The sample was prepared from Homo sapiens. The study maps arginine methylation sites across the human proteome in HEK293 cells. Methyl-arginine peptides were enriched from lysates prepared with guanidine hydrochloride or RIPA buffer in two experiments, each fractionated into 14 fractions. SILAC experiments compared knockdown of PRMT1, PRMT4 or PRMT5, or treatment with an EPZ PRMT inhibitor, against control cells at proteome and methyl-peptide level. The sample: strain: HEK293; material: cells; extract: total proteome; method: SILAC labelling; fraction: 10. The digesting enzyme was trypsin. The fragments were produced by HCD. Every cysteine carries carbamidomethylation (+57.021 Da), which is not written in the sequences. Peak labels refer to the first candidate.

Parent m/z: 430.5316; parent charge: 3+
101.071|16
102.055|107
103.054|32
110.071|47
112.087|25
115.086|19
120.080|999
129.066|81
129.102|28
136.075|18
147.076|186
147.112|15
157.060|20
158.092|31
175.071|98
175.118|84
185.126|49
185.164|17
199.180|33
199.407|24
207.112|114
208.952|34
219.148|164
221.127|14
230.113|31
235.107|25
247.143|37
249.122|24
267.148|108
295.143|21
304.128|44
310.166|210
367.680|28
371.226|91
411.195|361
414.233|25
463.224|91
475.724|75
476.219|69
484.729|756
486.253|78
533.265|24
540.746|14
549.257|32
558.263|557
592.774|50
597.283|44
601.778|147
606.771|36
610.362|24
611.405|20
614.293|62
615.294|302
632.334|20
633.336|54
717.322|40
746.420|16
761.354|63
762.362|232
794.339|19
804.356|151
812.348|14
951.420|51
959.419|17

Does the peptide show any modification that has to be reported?
Nope.

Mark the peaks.
mz,ion
120.080,imm. F
484.729,y9++
558.263,y10++
411.195,y8++
310.166,y6++
147.076,a2+
804.356,y8-NH3+
601.778,y11++
207.112,SF-CO internal
267.148,FF-CO internal
175.071,b2+
463.224,y5+
175.118,y1+
475.724,y9-H2O++
476.219,y9-NH3++
951.420,y9-NH3+
592.774,y11-H2O++
304.128,b3-H2O+
717.322,y7-NH3+
549.257,y10-H2O++
158.092,y1-NH3+
367.680,y7++
112.087,imm. R-NH3
235.107,SF internal
295.143,FF internal
157.060,b2-H2O+

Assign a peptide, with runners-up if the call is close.
SSFFSDRGSGSR (99%)

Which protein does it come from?
ATP-dependent RNA helicase DDX3X (DDX3X, O00571), residues 82 to 93.

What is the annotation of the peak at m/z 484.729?
What appears at m/z 484.729 is y9++, namely the last 9 residues (FSDRGSGSR), charge 2+.

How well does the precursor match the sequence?
The theoretical m/z is 430.5338, which gives an error of -5.2 ppm.

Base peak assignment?
Ion imm. F is the peak at m/z 120.080: the immonium ion of phenylalanine.